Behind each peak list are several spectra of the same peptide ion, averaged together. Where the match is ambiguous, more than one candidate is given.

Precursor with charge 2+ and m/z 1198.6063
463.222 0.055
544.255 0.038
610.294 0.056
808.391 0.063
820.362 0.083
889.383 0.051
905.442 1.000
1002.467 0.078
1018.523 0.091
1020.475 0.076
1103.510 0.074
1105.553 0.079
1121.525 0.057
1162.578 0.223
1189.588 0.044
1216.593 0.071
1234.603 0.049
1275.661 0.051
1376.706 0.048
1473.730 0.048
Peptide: IDSVEFESLTLGSLPPTFQGMK 99%
Molecular formula: C108H170N24O35S
Share of listed intensity explained: 98%
Bond coverage: 10 of 21
Fragment ions:
  544.255 b5+
  610.294 y5+
  808.391 y7+
  820.362 b7+
  889.383 b8-H2O+
  905.442 y8+
  1002.467 b9-H2O+
  1018.523 y9+
  1020.475 b9+
  1103.510 b10-H2O+
  1105.553 y10+
  1121.525 b10+
  1162.578 y11+
  1189.588 prec-H2O++
  1216.593 b11-H2O+
  1234.603 b11+
  1275.661 y12+
  1376.706 y13+
  1473.730 b14-H2O+

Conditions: Sample from Zea mays. The spectra were recorded with CID fragmentation.